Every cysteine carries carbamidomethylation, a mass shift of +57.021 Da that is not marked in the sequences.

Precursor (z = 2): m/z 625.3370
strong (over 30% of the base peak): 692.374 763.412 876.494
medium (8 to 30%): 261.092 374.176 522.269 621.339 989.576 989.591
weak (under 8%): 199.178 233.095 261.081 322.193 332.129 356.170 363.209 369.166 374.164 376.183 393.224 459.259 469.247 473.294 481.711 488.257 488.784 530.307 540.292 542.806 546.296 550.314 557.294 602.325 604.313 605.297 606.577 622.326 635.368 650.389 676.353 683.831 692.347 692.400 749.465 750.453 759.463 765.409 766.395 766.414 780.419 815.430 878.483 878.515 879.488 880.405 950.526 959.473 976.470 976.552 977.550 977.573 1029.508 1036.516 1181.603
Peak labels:
- 763.412: y7
- 876.494: y8
- 692.374: y6
- 621.339: y5
- 989.576: y9
- 522.269: y4
- 374.176: b3
- 261.092: b2
- 393.224: y3
- 540.292: b5-H2O
- 469.247: b4-H2O
- 233.095: a2
- 356.170: b3-H2O
- 604.313: y5-NH3
Proposed peptide: EMLIAAVEFAR
Confidence in the match: high
Runners-up: none
Monoisotopic mass: 1248.6536 Da
Matched intensity: 66%
Backbone bonds with an ion: 7 of 10
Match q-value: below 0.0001

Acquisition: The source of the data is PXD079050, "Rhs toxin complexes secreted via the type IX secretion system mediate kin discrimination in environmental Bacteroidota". The specimen is from Chryseobacterium nematophagum. Sample details: material: culture supernatant (secreted proteins); time: overnight culture; extract: TCA precipitation. Digestion of the proteins employed trypsin. The measurements were made on timsTOF HT.